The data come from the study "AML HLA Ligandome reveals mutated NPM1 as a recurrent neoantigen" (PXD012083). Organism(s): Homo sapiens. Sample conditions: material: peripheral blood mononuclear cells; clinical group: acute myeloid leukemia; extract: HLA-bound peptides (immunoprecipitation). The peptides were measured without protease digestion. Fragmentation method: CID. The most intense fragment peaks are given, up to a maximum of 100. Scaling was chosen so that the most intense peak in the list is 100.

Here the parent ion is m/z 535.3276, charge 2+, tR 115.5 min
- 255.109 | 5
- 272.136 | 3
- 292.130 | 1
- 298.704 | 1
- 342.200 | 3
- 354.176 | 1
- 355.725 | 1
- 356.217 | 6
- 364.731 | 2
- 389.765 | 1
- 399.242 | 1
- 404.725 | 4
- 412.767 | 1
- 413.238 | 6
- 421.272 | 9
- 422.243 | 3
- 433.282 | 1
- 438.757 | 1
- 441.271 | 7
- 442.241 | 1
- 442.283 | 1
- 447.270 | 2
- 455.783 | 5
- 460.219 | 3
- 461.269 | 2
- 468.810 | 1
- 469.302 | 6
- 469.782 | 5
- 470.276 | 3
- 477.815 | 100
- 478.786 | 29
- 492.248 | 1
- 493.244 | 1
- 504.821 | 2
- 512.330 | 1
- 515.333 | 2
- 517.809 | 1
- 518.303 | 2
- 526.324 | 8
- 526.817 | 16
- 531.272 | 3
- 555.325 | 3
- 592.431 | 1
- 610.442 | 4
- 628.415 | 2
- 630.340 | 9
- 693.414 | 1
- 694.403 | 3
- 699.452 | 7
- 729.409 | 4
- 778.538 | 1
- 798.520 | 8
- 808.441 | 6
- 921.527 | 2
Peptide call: DRVALRNLL (99%)
Modified residues: none; Theoretical neutral mass: 1068.6404 Da; Precursor error: +0.3 ppm; Matched intensity: 65%; Backbone bonds with an ion: 8 of 8; Protein: HLA class I histocompatibility antigen, alpha chain F (HLA-F, P30511); Position in protein: 95-103; Organism: Homo sapiens; Observed mass: 1068.641 Da
Marked peaks:
- b2-NH3, 255.109
- b2, 272.136
- y3-NH3, 342.200
- b3-NH3, 354.176
- b6²⁺, 356.217
- b7-NH3²⁺, 404.725
- b7²⁺, 413.238
- b4, 442.241
- b8-NH3²⁺, 461.269
- y8-NH3²⁺, 469.302
- b8²⁺, 469.782
- y8²⁺, 477.815
- y4, 515.333
- parent-H2O²⁺, 526.324
- parent-NH3²⁺, 526.817
- b5, 555.325
- y5, 628.415
- b6-H2O, 693.414
- b6-NH3, 694.403
- y6, 699.452
- y7, 798.520
- b7-NH3, 808.441
- b8-NH3, 921.527